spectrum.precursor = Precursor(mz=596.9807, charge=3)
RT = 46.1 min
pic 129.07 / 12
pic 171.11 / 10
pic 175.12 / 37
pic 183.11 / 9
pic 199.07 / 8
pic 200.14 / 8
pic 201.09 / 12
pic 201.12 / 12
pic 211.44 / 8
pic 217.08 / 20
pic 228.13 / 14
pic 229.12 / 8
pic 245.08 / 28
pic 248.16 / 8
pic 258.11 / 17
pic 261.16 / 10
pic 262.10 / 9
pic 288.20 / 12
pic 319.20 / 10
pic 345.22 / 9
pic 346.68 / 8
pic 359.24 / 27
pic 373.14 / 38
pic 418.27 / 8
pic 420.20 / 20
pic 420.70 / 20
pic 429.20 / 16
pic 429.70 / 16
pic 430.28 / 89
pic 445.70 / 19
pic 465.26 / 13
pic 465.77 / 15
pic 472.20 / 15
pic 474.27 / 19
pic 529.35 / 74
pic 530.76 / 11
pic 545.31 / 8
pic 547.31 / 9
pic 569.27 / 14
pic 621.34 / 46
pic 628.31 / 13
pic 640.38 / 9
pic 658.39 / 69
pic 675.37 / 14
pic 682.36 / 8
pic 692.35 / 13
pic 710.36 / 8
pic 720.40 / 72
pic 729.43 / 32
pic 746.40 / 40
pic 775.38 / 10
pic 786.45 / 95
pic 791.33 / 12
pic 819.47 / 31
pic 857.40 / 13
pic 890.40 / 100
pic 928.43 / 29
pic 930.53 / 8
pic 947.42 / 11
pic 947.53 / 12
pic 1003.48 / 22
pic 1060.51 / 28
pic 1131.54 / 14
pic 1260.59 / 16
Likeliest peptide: VQREDFDLGAEVAALR, probability 0.99
Formula: C77H125N23O26; Theoretical neutral mass: 1787.9166 Da; Mass error: +2.0 ppm; Share of listed intensity explained: 57%; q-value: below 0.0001; From protein: Molybdopterin synthase catalytic subunit (moaE, Q0K9G2); Protein positions: 5-20; Organism: Cupriavidus necator; Measured neutral mass: 1787.920 Da; Order taken from the database: V1-Q2, R3-D5
Peak identities:
pic 129.07 / 12 [int GA]
pic 171.11 / 10 [int LG]
pic 175.12 / 37 [y1]
pic 183.11 / 9 [unknown]
pic 199.07 / 8 [unknown]
pic 200.14 / 8 [a2]
pic 201.09 / 12 [int AE]
pic 201.12 / 12 [int DL-28]
pic 211.44 / 8 [unknown]
pic 217.08 / 20 [int ED-28]
pic 228.13 / 14 [b2]
pic 229.12 / 8 [int DL]
pic 245.08 / 28 [int ED]
pic 248.16 / 8 [unknown]
pic 258.11 / 17 [int GAE]
pic 261.16 / 10 [unknown]
pic 262.10 / 9 [unknown]
pic 288.20 / 12 [y2]
pic 319.20 / 10 [unknown]
pic 345.22 / 9 [unknown]
pic 346.68 / 8 [unknown]
pic 359.24 / 27 [y3]
pic 373.14 / 38 [unknown]
pic 418.27 / 8 [unknown]
pic 420.20 / 20 [unknown]
pic 420.70 / 20 [unknown]
pic 429.20 / 16 [unknown]
pic 429.70 / 16 [unknown]
pic 430.28 / 89 [y4]
pic 445.70 / 19 [b7^2]
pic 465.26 / 13 [unknown]
pic 465.77 / 15 [unknown]
pic 472.20 / 15 [unknown]
pic 474.27 / 19 [unknown]
pic 529.35 / 74 [y5]
pic 530.76 / 11 [b9^2]
pic 545.31 / 8 [unknown]
pic 547.31 / 9 [unknown]
pic 569.27 / 14 [unknown]
pic 621.34 / 46 [unknown]
pic 628.31 / 13 [b5]
pic 640.38 / 9 [y6-18]
pic 658.39 / 69 [y6]
pic 675.37 / 14 [unknown]
pic 682.36 / 8 [unknown]
pic 692.35 / 13 [unknown]
pic 710.36 / 8 [unknown]
pic 720.40 / 72 [unknown]
pic 729.43 / 32 [y7]
pic 746.40 / 40 [unknown]
pic 775.38 / 10 [b6]
pic 786.45 / 95 [y8]
pic 791.33 / 12 [unknown]
pic 819.47 / 31 [unknown]
pic 857.40 / 13 [unknown]
pic 890.40 / 100 [b7]
pic 928.43 / 29 [unknown]
pic 930.53 / 8 [unknown]
pic 947.42 / 11 [unknown]
pic 947.53 / 12 [unknown]
pic 1003.48 / 22 [b8]
pic 1060.51 / 28 [b9]
pic 1131.54 / 14 [b10]
pic 1260.59 / 16 [b11]

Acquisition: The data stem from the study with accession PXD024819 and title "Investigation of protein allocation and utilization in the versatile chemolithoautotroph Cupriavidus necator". Biological source: Cupriavidus necator H16. Experimental condition: strain: H16 (DSM 428); genome: GCA_000009285.2; material: whole cells; setting: chemostat steady state; medium: minimal medium, ammonium limitation (fructose carbon source); dilution rate: 0.25 per hour. Proteolysis: trypsin. How were the spectra acquired? On Q Exactive HF, using HCD.